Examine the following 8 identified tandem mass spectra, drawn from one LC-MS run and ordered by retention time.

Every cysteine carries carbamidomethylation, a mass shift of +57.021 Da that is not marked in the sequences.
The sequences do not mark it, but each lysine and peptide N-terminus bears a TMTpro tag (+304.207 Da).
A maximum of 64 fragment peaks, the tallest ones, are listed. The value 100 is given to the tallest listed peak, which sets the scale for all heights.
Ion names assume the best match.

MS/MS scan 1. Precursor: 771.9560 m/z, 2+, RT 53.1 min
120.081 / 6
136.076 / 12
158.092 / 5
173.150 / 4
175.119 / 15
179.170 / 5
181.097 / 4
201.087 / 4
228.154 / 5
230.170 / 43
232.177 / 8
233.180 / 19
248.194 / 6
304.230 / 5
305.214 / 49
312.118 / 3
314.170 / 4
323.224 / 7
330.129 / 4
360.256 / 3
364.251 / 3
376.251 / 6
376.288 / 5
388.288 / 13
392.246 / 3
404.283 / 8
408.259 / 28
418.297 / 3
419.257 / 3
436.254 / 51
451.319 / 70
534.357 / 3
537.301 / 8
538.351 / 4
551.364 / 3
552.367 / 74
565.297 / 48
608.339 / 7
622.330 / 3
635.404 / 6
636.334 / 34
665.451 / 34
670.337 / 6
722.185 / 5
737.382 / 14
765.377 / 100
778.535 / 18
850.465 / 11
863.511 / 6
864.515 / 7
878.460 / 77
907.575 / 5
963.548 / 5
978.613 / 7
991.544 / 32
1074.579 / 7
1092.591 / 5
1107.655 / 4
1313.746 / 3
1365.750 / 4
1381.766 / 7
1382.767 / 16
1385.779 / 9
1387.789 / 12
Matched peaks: 451.32 [y1 +K] | 552.37 [y2 +T] | 665.45 [y3 +I] | 778.54 [y4 +L] | 907.58 [y5 +E] | 978.61 [y6 +A] | 1107.66 [y7 +E] | 436.25 [b1 +M] | 565.30 [b2 +E] | 636.33 [b3 +A] | 765.38 [b4 +E] | 878.46 [b5 +L] | 991.54 [b6 +I] | 1092.59 [b7 +T] | 534.36 [y2-18] | 1074.58 [b7-18] | 408.26 [a1] | 537.30 [a2] | 608.34 [a3] | 737.38 [a4] | 850.47 [a5] | 963.55 [a6] | 201.09 [int(EA)] | 312.12 [int(EAE-18)] | 314.17 [int(AEL)] | 330.13 [int(EAE)] | 305.21 [intact tag]
Peptide candidates:
  MEAELITK - confident
Modified residues: only the fixed ones
Elemental formula: C56[13C]14H121N11[15N]4O20S
Intensity explained: 72%
Order not shown by the fragments: none

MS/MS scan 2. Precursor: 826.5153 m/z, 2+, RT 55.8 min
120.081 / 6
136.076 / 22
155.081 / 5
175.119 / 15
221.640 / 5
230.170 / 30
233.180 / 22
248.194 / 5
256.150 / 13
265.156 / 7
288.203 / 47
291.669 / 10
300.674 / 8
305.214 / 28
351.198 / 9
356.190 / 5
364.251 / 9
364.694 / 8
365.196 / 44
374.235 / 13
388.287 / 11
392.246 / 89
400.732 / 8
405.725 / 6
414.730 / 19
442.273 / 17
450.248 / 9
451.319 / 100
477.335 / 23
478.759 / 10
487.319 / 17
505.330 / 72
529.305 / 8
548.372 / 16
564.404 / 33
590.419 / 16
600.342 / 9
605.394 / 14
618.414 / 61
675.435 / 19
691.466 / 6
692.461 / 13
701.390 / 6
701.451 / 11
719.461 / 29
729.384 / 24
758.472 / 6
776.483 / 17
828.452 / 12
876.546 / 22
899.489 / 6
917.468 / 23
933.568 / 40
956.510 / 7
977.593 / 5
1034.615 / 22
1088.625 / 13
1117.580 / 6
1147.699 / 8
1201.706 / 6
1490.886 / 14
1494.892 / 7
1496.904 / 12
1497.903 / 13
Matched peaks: 451.32 [y1 +K] | 564.40 [y2 +L] | 692.46 [y3 +Q] | 876.55 [y5 +PS] | 933.57 [y6 +G] | 1034.62 [y7 +T] | 1147.70 [y8 +L] | 392.25 [b1 +S] | 505.33 [b2 +L] | 618.41 [b3 +L] | 719.46 [b4 +T] | 776.48 [b5 +G] | 1088.63 [b8 +PSQ] | 1201.71 [b9 +L] | 675.44 [y3-17] | 487.32 [b2-18] | 701.45 [b4-18] | 758.47 [b5-18] | 364.25 [a1] | 477.34 [a2] | 590.42 [a3] | 691.47 [a4] | 155.08 [int(GP)] | 305.21 [intact tag]
Peptide candidates:
  SLLTGPSQLK - confident
Modified residues: only the fixed ones
Elemental formula: C62[13C]14H132N14[15N]4O21
Intensity explained: 55%
Order not shown by the fragments: P6-S7
Probable second peptide in the scan: HSAEVAGYQDSIGQLESDLR/3 at m/z 827.08, with 175.12 [y1] | 288.20 [y2] | 529.31 [b2] | 600.34 [b3] | 729.38 [b4] | 828.45 [b5] | 899.49 [b6] | 917.47 [y8] | 956.51 [b7] | 1117.58 [y10]

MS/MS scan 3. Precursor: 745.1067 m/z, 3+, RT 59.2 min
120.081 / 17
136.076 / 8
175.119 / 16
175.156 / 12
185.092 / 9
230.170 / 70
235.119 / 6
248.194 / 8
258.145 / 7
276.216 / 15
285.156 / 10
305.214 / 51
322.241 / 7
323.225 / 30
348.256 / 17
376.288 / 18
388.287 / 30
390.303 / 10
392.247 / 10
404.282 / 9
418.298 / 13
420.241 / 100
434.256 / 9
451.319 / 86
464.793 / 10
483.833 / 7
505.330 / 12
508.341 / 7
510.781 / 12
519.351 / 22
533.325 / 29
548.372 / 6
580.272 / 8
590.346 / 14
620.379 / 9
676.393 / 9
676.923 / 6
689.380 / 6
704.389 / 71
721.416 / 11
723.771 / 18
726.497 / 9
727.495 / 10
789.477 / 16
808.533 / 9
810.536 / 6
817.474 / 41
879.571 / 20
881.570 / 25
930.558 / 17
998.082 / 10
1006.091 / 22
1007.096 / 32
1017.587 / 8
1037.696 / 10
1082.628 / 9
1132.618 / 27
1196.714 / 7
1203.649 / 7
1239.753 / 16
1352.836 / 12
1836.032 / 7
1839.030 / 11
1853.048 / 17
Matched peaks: 451.32 [y1 +K] | 420.24 [b1 +D] | 533.33 [b2 +I] | 590.35 [b3 +G] | 704.39 [b4 +N] | 817.47 [b5 +I] | 930.56 [b6 +I] | 1017.59 [b7 +S] | 1132.62 [b8 +D] | 1203.65 [b9 +A] | 1037.70 [y4-64] | 1239.75 [y6-64] | 1352.84 [y7-64] | 392.25 [a1] | 505.33 [a2] | 676.39 [a4] | 789.48 [a5] | 723.77 [parent-64^3] | 285.16 [int(IGN)] | 305.21 [intact tag]
Peptide candidates:
  DIGNIISDAM(ox)KK - confident
Modified residues: oxidation on M10
Elemental formula: C79[13C]21H172N18[15N]6O29S
Intensity explained: 48%
Order not shown by the fragments: M10-K11

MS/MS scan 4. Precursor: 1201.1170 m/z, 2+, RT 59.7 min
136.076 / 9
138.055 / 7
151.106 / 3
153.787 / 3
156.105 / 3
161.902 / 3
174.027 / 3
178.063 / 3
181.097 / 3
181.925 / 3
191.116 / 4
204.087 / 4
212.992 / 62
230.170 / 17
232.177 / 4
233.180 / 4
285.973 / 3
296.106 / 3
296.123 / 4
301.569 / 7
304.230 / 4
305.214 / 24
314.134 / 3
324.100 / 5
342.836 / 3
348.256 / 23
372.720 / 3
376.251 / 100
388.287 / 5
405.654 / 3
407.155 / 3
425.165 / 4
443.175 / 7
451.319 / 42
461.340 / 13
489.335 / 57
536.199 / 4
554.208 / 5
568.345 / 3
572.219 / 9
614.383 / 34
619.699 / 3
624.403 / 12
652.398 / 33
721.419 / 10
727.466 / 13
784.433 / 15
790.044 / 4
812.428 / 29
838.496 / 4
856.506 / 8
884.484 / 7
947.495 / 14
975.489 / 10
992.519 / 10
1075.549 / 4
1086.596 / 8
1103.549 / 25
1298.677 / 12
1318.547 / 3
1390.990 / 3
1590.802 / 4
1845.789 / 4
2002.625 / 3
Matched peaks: 451.32 [y1 +K] | 614.38 [y2 +Y] | 727.47 [y3 +I] | 856.51 [y4 +E] | 1086.60 [y6 +TE] | 1298.68 [y8 +PD] | 376.25 [b1 +A] | 489.34 [b2 +L] | 652.40 [b3 +Y] | 812.43 [b4 +C] | 975.49 [b5 +Y] | 1103.55 [b6 +Q] | 838.50 [y4-18] | 348.26 [a1] | 461.34 [a2] | 624.40 [a3] | 784.43 [a4] | 947.50 [a5] | 1075.55 [a6] | 296.11 [int(YC-28)] | 296.12 [int(PDT-18)] | 314.13 [int(PDT)] | 324.10 [int(YC)] | 443.18 [int(PDTE)] | 572.22 [int(PDTEE)] | 136.08 [imm Y] | 305.21 [intact tag]
Peptide candidates:
  ALYCYQPDTEEIYK - confident
Modified residues: only the fixed ones
Elemental formula: C97[13C]14H167N19[15N]4O33S
Intensity explained: 70%
Order not shown by the fragments: P7-D8, T9-E10

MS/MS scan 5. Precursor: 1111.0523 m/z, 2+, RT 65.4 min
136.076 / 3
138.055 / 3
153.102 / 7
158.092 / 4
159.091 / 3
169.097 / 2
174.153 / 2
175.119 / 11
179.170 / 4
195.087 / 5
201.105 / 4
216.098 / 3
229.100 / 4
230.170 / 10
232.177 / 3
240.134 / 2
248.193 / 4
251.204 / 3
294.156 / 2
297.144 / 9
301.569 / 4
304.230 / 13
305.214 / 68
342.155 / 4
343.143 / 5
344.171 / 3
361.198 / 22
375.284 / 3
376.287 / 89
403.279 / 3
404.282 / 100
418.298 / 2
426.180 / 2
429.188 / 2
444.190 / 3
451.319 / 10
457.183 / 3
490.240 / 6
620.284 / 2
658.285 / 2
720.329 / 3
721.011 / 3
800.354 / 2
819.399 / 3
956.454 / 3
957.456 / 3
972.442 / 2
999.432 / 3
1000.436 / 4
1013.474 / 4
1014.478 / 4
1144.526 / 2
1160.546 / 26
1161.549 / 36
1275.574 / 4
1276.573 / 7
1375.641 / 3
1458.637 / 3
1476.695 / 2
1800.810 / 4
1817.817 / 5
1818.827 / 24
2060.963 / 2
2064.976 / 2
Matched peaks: 175.12 [y1 +R] | 361.20 [y2 +W] | 490.24 [y3 +E] | 720.33 [y5 +TE] | 819.40 [y6 +V] | 956.45 [y7 +H] | 1013.47 [y8 +G] | 1160.55 [y9 +F] | 1275.57 [y10 +D] | 1817.82 [y15] | 404.28 [b1 +V] | 158.09 [y1-17] | 344.17 [y2-17] | 1800.81 [y15-17] | 376.29 [a1] | 195.09 [int(GH)] | 201.11 [int(PM-28)] | 216.10 [int(NT)] | 229.10 [int(PM)] | 294.16 [int(GHV)] | 342.16 [int(FGH)] | 343.14 [int(PMN)] | 444.19 [int(PMNT)] | 457.18 [int(DFGH)] | 658.29 [int(PMNTVD)] | 159.09 [imm W] | 305.21 [intact tag] | 1014.48 [y8 isotope] | 1161.55 [y9 isotope]
Peptide candidates:
  VPMNTVDFGHVTEEWR - confident
Modified residues: only the fixed ones
Elemental formula: C93[13C]7H150N24[15N]2O29S
Intensity explained: 73%
Order not shown by the fragments: P2-V6, T12-E13

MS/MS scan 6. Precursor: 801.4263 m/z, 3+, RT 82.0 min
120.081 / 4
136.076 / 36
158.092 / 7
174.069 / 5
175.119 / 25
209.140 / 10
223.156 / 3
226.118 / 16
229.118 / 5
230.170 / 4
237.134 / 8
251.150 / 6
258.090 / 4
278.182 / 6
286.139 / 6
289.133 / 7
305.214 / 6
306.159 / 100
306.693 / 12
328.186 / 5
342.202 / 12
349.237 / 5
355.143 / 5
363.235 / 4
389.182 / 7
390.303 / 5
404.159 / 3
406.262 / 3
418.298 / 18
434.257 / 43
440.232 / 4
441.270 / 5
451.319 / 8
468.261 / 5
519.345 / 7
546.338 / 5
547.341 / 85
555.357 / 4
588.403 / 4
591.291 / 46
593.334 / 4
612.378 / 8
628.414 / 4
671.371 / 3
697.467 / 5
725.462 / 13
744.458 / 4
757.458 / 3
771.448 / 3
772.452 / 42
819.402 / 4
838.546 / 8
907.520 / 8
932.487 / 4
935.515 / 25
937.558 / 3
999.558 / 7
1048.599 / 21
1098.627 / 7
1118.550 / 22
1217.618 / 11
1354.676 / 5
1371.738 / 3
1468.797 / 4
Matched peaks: 175.12 [y1 +R] | 306.16 [y2 +M] | 591.29 [y5 +GID] | 819.40 [y7 +ID] | 932.49 [y8 +I] | 1118.55 [y10 +GE] | 1217.62 [y11 +V] | 1354.68 [y12 +H] | 434.26 [b1 +E] | 547.34 [b2 +I] | 772.45 [b4 +PQ] | 935.52 [b5 +Y] | 1048.60 [b6 +L] | 593.33 [b7^2 +H] | 671.37 [b9^2 +VG] | 158.09 [y1-17] | 289.13 [y2-17] | 404.16 [y3-17] | 406.26 [a1] | 519.35 [a2] | 744.46 [a4] | 907.52 [a5] | 209.14 [int(HV-28)] | 223.16 [int(LH-28)] | 226.12 [int(PQ)] | 229.12 [int(ID)] | 237.13 [int(HV)] | 251.15 [int(LH)] | 286.14 [int(VGE)] | 342.20 [int(IID)] | 389.18 [int(PQY)] | 136.08 [imm Y] | 305.21 [intact tag]
Peptide candidates:
  EIPQYLHVGEIIDGIDMR - confident
Modified residues: only the fixed ones
Elemental formula: C101[13C]7H173N25[15N]2O32S
Intensity explained: 77%
Order not shown by the fragments: P3-Q4, I12-D13, G14-D16

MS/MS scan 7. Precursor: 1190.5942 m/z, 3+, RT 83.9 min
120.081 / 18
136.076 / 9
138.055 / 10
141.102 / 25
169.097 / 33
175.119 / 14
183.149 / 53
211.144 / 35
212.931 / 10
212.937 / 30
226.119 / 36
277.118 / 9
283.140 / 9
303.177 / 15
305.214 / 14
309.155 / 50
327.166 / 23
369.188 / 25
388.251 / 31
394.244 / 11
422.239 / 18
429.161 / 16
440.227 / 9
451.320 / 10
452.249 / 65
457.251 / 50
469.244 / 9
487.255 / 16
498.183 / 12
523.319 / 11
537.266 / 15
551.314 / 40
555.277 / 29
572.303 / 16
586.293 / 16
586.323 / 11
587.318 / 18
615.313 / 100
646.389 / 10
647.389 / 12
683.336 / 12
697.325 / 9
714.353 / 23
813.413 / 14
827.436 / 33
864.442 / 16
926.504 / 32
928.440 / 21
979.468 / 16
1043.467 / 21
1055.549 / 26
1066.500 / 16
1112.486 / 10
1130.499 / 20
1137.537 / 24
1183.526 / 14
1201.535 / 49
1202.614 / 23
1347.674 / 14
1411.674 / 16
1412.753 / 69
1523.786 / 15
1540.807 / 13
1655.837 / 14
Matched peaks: 175.12 [y1 +R] | 303.18 [y2 +Q] | 452.25 [b1 +M(ox)] | 615.31 [b2 +Y] | 813.41 [b4 +PT] | 928.44 [b5 +D] | 1043.47 [b6 +D] | 1130.50 [b7 +S] | 1201.54 [b8 +A] | 1411.67 [b10 +PL] | 457.25 [y4-64] | 586.29 [y5-64] | 714.35 [y6-64] | 827.44 [y7-64] | 926.50 [y8-64] | 1055.55 [y9-64] | 1202.61 [y10-64] | 1412.75 [y12-64] | 1540.81 [y13-64] | 1655.84 [y14-64] | 551.31 [b2-64] | 864.44 [b5-64] | 979.47 [b6-64] | 1066.50 [b7-64] | 1112.49 [b7-18] | 1137.54 [b8-64] | 1183.53 [b8-18] | 1347.67 [b10-64] | 587.32 [a2] | 226.12 [int(PAG)] | 327.17 [int(PAGT)] | 429.16 [int(PTDD)] | 487.26 [int(PLFE)] | 555.28 [int(PAGTLD)] | 586.32 [int(PLFEV)] | 120.08 [imm F] | 136.08 [imm Y] | 305.21 [intact tag]
Peptide candidates:
  M(ox)YPTDDSAPLPAGTLDQPLFEVIQEAM(ox)QR - fairly confident
Modified residues: oxidation on M1 and oxidation on M27
Elemental formula: C150[13C]7H246N36[15N]2O52S2
Intensity explained: 66%
Order not shown by the fragments: P3-T4, P9-L10, P11-M27

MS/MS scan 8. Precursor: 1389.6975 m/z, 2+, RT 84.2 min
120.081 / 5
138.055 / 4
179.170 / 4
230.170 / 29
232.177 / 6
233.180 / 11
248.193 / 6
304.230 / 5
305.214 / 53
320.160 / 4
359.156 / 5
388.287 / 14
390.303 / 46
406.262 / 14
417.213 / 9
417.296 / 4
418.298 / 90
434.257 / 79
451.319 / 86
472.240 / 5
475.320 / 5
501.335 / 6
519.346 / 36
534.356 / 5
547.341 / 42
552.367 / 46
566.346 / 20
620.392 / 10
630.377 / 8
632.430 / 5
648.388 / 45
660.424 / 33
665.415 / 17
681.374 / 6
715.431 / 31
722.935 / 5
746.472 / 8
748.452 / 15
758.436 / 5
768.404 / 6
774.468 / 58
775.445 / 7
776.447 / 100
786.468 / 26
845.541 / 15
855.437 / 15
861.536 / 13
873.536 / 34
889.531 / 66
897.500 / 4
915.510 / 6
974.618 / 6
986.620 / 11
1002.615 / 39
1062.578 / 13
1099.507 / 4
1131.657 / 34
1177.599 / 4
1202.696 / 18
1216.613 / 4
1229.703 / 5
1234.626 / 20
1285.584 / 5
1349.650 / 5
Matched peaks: 451.32 [y1 +K] | 566.35 [y2 +D] | 681.37 [y3 +D] | 768.40 [y4 +S] | 855.44 [y5 +S] | 1099.51 [y7 +ED] | 1285.58 [y8 +W] | 434.26 [b1 +E] | 547.34 [b2 +L] | 660.42 [b3 +L] | 774.47 [b4 +N] | 873.54 [b5 +V] | 986.62 [b6 +I] | 1229.70 [b8 +QD] | 406.26 [a1] | 519.35 [a2] | 632.43 [a3] | 746.47 [a4] | 845.54 [a5] | 305.21 [intact tag]
Peptide candidates:
  ELLNVIQDYTWEDSSDDK - confident
Modified residues: only the fixed ones
Elemental formula: C110[13C]14H190N24[15N]4O43
Intensity explained: 40%
Order not shown by the fragments: Q7-D8, Y9-T10, E12-D13

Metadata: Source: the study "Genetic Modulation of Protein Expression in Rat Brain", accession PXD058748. The specimen is from Rattus norvegicus. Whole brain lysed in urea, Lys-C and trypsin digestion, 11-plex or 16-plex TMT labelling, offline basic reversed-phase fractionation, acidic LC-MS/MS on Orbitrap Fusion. Conditions of this sample: material: whole brain. The proteins were cleaved with trypsin. Spectra were recorded on Orbitrap Fusion using HCD fragmentation.